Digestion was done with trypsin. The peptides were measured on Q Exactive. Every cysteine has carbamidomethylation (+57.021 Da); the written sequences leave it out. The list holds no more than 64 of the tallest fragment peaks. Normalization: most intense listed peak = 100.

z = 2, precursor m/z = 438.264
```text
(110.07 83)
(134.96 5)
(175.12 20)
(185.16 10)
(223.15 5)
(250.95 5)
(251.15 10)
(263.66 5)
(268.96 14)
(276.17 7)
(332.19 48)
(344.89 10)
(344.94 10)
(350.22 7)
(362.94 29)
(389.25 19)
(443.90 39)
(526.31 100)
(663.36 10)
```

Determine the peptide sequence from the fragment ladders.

Taking the precursor at m/z 438.264 with its charge of 2+, we get a neutral mass of 874.513 Da.

Reading the y ions from the C-terminus, with water plus a proton (19.018) as the start:
y1 175.12: +156.10 = R
y2 276.17: +101.05 = T
y3 389.25: +113.08 = L/I
y4 526.31: +137.06 = H
y5 663.36: +137.05 = H
Last y -> MH+ (whole peptide): 212.16 = a gap that could be L/I + V

The steps fix <gap 212.16>HHLTR, where a mass stands for residues that they leave open. Read L as L or I.

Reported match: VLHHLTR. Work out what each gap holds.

212.16 = VL (calculated 212.152)
Whole peptide: calculated 874.514 Da, measured 874.513.

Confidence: 99%
Peaks accounted for:
  110.07 imm H
  175.12 y1
  185.16 a2
  223.15 internal LH-28
  251.15 internal LH
  263.66 y4^2+
  276.17 y2
  332.19 y5^2+
  350.22 b3
  389.25 y3
  526.31 y4
  663.36 y5